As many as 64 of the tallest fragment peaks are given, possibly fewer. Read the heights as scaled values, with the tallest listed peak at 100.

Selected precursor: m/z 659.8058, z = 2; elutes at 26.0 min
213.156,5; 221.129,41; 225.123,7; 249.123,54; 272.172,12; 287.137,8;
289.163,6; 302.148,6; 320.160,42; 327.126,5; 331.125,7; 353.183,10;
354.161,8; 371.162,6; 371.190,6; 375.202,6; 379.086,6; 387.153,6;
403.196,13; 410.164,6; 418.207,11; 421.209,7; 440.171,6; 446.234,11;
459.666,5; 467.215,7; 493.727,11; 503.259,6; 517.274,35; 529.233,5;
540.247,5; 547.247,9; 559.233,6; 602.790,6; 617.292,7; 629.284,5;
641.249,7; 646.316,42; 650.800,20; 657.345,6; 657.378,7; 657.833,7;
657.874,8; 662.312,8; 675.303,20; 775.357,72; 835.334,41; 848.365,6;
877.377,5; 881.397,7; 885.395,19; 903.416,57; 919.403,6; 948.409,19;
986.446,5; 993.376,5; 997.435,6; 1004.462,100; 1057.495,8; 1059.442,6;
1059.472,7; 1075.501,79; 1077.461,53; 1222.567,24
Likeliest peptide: QIEIC[Carbamidomethyl]QEENR
Certainty: high, 99%
Formula: C52H87N17O21S; Monoisotopic mass: 1317.5983 Da; Error: -1.0 ppm; Matched intensity: 21%; Backbone bonds with an ion: 7 of 9; Stretches of unproven order: Q1-I2, N9-R10
Assigned peaks: 225.12 -> b2-NH3 | 289.16 -> y2 | 353.18 -> b3-H2O | 354.16 -> b3-NH3 | 371.19 -> b3 | 387.15 -> internal QEE | 418.21 -> y3 | 529.23 -> y4-H2O | 547.25 -> y4 | 650.80 -> precursor-H2O++ | 675.30 -> y5 | 835.33 -> y6 | 948.41 -> y7 | 1059.44 -> y8-H2O | 1077.46 -> y8

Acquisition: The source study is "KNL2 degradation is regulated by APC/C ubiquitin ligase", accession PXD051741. Biological source: Arabidopsis thaliana. The sample: extract: IgG bead affinity purification, in-gel tryptic digest. The peptides result from digestion with trypsin. The spectra were recorded on maXis.